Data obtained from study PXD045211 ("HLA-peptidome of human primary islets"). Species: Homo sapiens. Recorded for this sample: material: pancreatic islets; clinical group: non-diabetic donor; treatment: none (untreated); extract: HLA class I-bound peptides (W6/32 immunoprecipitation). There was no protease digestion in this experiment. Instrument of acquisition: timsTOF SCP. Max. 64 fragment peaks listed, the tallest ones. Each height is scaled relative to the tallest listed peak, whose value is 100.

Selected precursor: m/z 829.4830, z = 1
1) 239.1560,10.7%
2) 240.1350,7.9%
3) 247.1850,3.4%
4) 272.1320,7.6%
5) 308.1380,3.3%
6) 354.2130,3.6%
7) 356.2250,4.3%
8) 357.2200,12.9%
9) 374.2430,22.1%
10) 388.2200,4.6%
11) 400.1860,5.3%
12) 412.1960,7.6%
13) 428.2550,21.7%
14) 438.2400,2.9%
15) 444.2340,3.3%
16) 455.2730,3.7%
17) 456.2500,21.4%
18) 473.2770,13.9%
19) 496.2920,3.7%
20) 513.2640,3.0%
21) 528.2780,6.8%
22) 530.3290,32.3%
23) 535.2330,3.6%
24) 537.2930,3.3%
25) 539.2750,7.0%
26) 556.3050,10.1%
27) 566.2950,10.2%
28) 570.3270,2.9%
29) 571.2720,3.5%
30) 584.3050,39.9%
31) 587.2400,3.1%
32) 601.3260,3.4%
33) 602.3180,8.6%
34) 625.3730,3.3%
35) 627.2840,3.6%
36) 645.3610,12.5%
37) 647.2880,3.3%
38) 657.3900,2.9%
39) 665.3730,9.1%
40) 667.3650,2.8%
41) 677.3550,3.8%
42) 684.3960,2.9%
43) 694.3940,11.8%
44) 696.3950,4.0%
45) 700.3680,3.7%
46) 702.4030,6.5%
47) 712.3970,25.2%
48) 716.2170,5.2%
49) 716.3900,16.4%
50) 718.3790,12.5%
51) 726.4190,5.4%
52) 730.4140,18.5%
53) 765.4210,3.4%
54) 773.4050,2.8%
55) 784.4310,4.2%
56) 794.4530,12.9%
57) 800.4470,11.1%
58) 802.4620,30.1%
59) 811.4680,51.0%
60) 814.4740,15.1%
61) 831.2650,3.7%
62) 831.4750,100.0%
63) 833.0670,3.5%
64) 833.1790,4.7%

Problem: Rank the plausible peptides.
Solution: LADGVQKV [very high, 99%]

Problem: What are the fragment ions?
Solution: 811.4680 is prec-H2O, 584.3050 is b6, 530.3290 is y5, 712.3970 is b7, 374.2430 is y3, 428.2550 is a5, 456.2500 is b5, 716.3900 is y7, 645.3610 is y6, 694.3940 is b7-H2O, 566.2950 is b6-H2O, 556.3050 is a6, 400.1860 is internal DGVQ, 356.2250 is y3-H2O, 684.3960 is a7, 438.2400 is b5-H2O

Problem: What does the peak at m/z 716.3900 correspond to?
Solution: m/z 716.3900 represents y7, namely the last 7 residues (ADGVQKV), charge 1+.

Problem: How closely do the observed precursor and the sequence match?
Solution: The mass error is +6.3 ppm, as the calculated m/z is 829.4778.